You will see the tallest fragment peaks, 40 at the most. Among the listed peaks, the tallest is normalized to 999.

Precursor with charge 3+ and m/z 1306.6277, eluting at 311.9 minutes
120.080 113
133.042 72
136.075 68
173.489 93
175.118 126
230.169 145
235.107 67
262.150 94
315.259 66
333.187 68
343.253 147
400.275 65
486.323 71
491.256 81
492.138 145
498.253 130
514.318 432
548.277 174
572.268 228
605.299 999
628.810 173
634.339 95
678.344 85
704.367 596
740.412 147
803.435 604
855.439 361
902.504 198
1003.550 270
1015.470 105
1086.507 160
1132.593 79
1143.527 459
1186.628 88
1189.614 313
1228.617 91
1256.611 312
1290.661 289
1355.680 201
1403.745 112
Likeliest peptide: [+229.1629]-LGNPEDC[+57.0215]AGIVSFLC[+57.0215]SEDASYITGETVVVGGGTASR - almost certain, 99%
Modified residues: a TMT 6/10/11-plex tag on the N-terminus, carbamidomethylation on C7 and carbamidomethylation on C15
Precursor mass error: -1.3 ppm
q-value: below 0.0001
Residues whose order the peaks leave open: P4-E5, S12-Y21, G32-T33
What each peak is:
120.080	immonium F
133.042	immonium C(cam)
136.075	immonium Y
175.118	y(1)
230.169	whole tag
235.107	internal-SF
262.150	y(2)
315.259	a(1)
333.187	y(3)
343.253	b(1)
400.275	b(2)
486.323	a(3)
491.256	y(5)
492.138	internal-C[+57.0215]SED
514.318	b(3)
548.277	y(6)
605.299	y(7)
704.367	y(8)
740.412	b(5)
803.435	y(9)
855.439	b(6)
902.504	y(10)
1003.550	y(11)
1015.470	b(7)
1086.507	b(8)
1132.593	y(12)
1143.527	b(9)
1189.614	y(13)
1228.617	a(10)
1256.611	b(10)
1290.661	y(14)
1355.680	b(11)
1403.745	y(15)

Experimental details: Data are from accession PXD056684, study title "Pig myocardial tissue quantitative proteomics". Species sampled: Sus scrofa domesticus. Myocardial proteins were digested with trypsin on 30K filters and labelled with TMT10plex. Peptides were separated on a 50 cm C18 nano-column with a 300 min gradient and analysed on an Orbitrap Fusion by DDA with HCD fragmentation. Sample details: strain: Large White; material: myocardial tissue. Cleavage enzyme: trypsin. Instrument: Orbitrap Fusion; fragmentation: HCD.